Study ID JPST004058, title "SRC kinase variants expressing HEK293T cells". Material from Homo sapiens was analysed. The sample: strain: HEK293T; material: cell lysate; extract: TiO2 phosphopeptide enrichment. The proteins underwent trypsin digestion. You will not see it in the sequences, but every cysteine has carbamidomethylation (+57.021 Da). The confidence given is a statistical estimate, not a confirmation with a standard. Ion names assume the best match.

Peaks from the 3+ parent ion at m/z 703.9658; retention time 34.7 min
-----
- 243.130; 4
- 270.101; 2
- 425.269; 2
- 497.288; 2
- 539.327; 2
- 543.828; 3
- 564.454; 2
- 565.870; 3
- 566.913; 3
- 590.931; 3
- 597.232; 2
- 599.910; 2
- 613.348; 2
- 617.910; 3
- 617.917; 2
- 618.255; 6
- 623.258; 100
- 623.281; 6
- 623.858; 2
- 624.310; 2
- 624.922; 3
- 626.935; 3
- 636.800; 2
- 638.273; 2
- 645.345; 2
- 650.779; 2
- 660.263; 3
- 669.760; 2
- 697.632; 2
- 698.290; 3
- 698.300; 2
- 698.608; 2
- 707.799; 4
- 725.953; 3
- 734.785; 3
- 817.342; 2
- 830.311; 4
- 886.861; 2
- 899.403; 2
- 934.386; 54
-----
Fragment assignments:
243.130 b(2)
623.258 y(13)+++
650.779 y(9)++
669.760 b(9)++
698.290 precursor-NH3+++
707.799 y(10)++
934.386 y(13)++
First choice: LEPLY(+79.97)NRY(+79.97)EEPNAWR
Reliability: 90%
PTMs: phosphorylation on Y5 and phosphorylation on Y8
Molecular formula: C89H130N24O32P2
Source protein: ATP-dependent RNA helicase DHX8 (DHX8, Q14562)
Location: 1198-1212
Observed mass: 2108.876 Da
Residues the ladder does not order: L1-E2, P3-Y5, R7-E9, E10-R15